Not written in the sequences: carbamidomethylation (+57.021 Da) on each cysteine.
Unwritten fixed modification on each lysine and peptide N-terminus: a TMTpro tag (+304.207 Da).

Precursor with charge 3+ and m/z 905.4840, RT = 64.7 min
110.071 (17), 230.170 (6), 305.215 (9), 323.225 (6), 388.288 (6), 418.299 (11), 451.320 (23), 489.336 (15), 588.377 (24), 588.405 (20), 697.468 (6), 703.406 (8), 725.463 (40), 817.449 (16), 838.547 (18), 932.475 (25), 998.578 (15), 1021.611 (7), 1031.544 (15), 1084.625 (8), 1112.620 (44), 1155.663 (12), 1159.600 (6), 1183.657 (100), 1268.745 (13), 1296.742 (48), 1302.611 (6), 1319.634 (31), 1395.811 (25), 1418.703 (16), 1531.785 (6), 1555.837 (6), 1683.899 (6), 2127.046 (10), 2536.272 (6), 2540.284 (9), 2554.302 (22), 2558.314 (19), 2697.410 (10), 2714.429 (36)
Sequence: IAVHLCNALVCQVDNDHK (very strong)
Modifications: only the fixed ones
Molecular formula: C104[13C]14H194N30[15N]4O34S2
Calculated monoisotopic mass: 2713.4289 Da
Bond coverage: 17 of 17
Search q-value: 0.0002
Measured neutral mass: 2713.430 Da
Order taken from the database: none
Assigned peaks: 110.071 = imm. H, 305.215 = intact tag, 418.299 = b1, 451.320 = y1, 489.336 = b2, 588.377 = y2, 588.405 = b3, 697.468 = a4, 703.406 = y3, 725.463 = b4, 817.449 = y4, 838.547 = b5, 932.475 = y5, 998.578 = b6, 1031.544 = y6, 1084.625 = a7, 1112.620 = b7, 1155.663 = a8, 1159.600 = y7, 1183.657 = b8, 1268.745 = a9, 1296.742 = b9, 1302.611 = y8-NH3, 1319.634 = y8, 1395.811 = b10, 1418.703 = y9, 1531.785 = y10, 1555.837 = b11, 1683.899 = b12, 2714.429 = p

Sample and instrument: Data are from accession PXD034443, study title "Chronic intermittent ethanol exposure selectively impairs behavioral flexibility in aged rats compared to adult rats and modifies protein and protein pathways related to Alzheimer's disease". The sample was sourced from Rattus norvegicus. Sample conditions: material: hippocampus; time: aged (70 weeks old at start); tmt mix: ethanol gavage and water gavage rats; fraction: 12. Digestion protease: trypsin. The instrument in this experiment was Q Exactive HF.